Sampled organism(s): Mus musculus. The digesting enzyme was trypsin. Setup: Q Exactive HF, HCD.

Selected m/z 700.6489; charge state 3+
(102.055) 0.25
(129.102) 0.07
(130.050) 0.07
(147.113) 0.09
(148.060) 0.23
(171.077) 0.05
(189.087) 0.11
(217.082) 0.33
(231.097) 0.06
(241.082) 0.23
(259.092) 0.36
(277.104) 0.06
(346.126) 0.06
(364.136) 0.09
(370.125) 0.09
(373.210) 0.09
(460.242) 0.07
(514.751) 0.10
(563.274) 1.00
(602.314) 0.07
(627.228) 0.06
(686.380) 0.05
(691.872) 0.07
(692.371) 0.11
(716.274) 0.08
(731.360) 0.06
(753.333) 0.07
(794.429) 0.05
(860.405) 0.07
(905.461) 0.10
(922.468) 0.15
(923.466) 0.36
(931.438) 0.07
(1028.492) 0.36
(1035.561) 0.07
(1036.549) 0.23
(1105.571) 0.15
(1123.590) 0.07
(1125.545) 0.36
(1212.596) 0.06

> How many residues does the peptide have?
A total of 21 residues.

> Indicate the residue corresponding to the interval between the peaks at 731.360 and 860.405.
The gap amounts to 129.045; the matching residue is glutamate (E) at residue mass 129.043.

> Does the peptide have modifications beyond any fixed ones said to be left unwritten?
No.

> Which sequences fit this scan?
EEEEGAAATSPPAEEAASPEK
Confidence: very strong
Could also be: none in contention

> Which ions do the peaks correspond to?
147.113 = y1+ +K, 373.210 = y3+ +PE, 460.242 = y4+ +S, 602.314 = y6+ +AA, 731.360 = y7+ +E, 860.405 = y8+ +E, 931.438 = y9+ +A, 1028.492 = y10+ +P, 514.751 = y10++, 1125.545 = y11+ +P, 563.274 = y11++, 259.092 = b2+ +EE, 716.274 = b7+, 129.102 = y1-H2O+, 241.082 = b2-H2O+, 370.125 = b3-H2O+, 627.228 = b6-H2O+, 102.055 = a1+, 231.097 = a2+, 171.077 = int. TS-H2O, 189.087 = int. TS

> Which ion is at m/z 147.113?
The ion y1+ accounts for m/z 147.113: the last residue (K), charge 1+.

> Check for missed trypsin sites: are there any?
Zero.